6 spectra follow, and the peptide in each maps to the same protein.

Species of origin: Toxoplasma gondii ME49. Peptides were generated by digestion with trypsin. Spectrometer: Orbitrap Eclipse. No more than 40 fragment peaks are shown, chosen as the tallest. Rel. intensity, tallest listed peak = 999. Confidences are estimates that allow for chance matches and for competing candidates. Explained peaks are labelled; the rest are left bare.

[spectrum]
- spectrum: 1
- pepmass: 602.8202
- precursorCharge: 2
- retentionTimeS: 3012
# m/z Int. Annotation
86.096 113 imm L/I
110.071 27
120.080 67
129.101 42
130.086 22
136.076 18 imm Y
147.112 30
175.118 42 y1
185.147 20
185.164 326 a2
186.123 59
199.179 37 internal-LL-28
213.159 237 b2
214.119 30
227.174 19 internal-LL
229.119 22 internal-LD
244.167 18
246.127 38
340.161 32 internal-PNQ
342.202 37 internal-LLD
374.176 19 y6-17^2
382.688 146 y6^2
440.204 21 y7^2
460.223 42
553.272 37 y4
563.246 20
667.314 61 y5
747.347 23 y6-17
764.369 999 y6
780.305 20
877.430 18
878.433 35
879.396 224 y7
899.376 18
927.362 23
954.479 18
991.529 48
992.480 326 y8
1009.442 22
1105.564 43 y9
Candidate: VLLDPNQYSR
Certainty: confident

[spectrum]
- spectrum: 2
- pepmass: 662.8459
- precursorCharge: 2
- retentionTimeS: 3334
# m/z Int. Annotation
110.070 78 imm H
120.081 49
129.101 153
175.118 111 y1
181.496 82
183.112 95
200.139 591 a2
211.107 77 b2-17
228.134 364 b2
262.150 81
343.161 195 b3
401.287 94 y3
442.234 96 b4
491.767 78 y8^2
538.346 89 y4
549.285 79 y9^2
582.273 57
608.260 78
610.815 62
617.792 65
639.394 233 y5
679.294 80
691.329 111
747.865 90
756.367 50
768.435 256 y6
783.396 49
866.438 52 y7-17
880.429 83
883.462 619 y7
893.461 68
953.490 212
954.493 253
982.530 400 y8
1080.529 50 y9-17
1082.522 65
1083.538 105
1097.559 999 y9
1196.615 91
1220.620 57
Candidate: NLDVDETHLLR
Certainty: confident

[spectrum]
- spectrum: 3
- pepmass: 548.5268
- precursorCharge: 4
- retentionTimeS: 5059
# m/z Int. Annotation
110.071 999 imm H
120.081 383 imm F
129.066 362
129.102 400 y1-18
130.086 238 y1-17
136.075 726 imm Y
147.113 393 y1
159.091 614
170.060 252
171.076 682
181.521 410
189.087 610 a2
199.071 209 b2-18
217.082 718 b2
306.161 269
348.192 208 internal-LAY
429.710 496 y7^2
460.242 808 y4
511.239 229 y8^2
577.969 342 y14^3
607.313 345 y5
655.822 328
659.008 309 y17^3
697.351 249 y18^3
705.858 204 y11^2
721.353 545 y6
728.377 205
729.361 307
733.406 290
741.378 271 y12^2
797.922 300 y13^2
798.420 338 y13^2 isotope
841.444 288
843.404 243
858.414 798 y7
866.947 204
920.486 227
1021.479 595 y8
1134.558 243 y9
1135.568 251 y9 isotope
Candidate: TDTAAHLAYLLYHNFPSEK
Certainty: confident

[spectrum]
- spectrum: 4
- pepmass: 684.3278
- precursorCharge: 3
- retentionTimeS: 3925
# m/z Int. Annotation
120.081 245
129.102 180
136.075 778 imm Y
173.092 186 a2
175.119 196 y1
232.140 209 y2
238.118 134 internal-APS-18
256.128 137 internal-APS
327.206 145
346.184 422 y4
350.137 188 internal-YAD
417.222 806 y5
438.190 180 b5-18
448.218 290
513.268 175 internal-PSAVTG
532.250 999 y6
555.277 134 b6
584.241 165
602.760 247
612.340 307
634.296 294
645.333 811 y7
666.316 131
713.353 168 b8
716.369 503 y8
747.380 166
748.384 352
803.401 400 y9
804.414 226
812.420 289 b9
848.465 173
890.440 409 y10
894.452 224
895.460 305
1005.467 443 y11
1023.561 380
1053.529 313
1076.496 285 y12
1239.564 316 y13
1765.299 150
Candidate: EAPSAVTGVYADSSALDAGGGR
Certainty: confident
Likely interfering peptide: EGQGTFLWTDGR [z=2] - y4 448.218 | y5 634.296 | y6 747.380 | y7 894.452

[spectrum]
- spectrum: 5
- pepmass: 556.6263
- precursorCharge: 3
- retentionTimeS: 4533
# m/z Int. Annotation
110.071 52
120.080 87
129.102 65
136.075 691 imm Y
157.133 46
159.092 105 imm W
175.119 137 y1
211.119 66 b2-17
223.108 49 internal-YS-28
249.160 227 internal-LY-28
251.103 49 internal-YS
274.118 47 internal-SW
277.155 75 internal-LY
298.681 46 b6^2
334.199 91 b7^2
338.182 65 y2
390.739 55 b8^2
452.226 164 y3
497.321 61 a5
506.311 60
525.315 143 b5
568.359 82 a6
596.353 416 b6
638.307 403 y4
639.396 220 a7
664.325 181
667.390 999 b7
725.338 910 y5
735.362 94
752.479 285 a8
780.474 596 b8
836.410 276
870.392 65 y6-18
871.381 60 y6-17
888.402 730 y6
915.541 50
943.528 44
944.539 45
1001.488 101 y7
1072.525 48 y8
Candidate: ARPSLAALYSWNYR
Certainty: confident

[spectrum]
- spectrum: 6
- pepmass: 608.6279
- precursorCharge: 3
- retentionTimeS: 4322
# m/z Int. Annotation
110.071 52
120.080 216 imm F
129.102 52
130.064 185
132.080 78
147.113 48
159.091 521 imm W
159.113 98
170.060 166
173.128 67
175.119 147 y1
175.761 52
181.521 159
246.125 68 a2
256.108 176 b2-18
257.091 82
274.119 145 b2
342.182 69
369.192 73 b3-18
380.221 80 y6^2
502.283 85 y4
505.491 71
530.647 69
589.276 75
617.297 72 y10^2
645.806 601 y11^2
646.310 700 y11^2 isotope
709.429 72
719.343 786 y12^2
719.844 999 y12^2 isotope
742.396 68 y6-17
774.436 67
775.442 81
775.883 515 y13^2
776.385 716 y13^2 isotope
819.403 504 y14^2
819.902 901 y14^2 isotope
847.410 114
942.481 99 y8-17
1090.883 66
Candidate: WSLFGNC[+57.0215]AETRPVMR
Certainty: confident

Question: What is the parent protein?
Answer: Aquarius, putative (TGME49_314410, S8G2P7).